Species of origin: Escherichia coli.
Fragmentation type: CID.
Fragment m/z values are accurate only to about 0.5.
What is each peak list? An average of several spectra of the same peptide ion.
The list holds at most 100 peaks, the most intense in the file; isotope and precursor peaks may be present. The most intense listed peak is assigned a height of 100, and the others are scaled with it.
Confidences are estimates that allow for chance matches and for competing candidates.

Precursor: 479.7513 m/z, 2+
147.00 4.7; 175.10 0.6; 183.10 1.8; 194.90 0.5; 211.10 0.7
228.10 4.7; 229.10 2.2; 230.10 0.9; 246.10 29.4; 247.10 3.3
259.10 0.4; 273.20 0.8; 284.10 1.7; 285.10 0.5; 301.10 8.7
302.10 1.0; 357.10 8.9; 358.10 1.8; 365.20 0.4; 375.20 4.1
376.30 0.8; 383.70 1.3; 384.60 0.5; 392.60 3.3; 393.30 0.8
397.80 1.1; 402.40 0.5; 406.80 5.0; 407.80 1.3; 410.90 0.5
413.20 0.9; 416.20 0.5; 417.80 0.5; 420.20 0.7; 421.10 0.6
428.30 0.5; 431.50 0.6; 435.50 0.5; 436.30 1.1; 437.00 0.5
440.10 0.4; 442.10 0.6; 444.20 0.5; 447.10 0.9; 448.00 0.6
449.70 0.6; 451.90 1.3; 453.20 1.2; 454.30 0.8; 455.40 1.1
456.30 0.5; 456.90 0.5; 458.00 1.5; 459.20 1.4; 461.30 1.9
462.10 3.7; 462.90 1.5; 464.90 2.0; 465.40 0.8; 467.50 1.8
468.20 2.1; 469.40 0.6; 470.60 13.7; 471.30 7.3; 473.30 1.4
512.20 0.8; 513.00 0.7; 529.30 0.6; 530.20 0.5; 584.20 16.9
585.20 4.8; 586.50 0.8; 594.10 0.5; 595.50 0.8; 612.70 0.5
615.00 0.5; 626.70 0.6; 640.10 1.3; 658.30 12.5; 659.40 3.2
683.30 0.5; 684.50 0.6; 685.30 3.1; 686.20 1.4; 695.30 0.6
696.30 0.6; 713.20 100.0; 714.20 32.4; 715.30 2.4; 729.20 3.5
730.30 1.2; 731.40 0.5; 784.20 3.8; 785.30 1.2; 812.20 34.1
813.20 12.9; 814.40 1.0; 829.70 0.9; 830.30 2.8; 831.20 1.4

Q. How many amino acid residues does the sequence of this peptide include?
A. Its length is 9 residues.

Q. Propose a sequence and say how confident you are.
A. SGRPGEEVK
Match confidence: near certain

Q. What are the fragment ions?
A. 147.00 is y_1 | 246.10 is y_2 | 301.10 is b_3 | 357.10 is y_3-H2O or b_7^2+ | 375.20 is y_3 | 376.30 is y_3 isotope | 470.60 is precursor-H2O^2+ | 584.20 is b_6 | 585.20 is b_6 isotope | 658.30 is y_6 | 659.40 is y_6 isotope | 685.30 is a_7 | 713.20 is b_7 | 714.20 is b_7 isotope | 812.20 is b_8 | 813.20 is b_8 isotope

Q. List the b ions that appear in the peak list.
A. b3, b6, b7 and b8.

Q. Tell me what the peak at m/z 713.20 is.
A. Ion: b_7. m/z: 713.20. Corresponds to the first 7 residues (SGRPGEE), charge 1+.